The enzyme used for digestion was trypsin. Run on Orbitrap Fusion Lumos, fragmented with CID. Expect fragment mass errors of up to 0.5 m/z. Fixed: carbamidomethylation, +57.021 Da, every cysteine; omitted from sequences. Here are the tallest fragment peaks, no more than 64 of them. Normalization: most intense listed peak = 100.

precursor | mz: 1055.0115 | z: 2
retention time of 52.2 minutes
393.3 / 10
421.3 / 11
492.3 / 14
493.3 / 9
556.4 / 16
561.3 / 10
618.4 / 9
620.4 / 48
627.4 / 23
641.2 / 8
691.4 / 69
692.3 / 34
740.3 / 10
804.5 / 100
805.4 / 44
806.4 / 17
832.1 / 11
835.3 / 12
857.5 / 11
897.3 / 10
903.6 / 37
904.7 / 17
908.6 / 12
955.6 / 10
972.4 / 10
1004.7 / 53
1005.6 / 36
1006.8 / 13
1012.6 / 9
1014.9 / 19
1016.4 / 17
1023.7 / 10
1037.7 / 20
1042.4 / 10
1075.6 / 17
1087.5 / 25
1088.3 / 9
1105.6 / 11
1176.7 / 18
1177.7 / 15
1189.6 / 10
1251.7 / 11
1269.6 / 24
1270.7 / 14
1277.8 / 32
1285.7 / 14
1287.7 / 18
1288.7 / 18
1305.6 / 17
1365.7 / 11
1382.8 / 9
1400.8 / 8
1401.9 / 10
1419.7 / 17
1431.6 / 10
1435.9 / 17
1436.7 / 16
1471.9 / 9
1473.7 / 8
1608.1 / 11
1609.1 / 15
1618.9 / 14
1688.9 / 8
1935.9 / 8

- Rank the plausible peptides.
  TDDVAGDGTTTATVLAQAM[Oxidation]VR 99%

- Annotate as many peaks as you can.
  804.5 = y7 | 691.4 = y6 | 1004.7 = y9 | 620.4 = y5 | 805.4 = y7 isotope | 903.6 = y8 | 1005.6 = y9 isotope | 692.3 = y6 isotope | 1277.8 = y12 | 1087.5 = b12-H2O | 1287.7 = b14-H2O | 1288.7 = b14-H2O isotope | 1176.7 = y11 | 1016.4 = b11-H2O | 1075.6 = y10 | 1305.6 = b14 | 1435.9 = y14 | 904.7 = y8 isotope | 1436.7 = y14 isotope | 1177.7 = y11 isotope | 492.3 = y4 | 421.3 = y3 | 1105.6 = b12 | 1088.3 = b12-H2O isotope | 1400.8 = b15-H2O | 1688.9 = b18

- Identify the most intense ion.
  Ion y7 is the peak at m/z 804.5: the last 7 residues (LAQAMVR), charge 1+.

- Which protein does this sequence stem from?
  Chaperonin GroEL (groEL, U1F8I4), residues 80 to 100.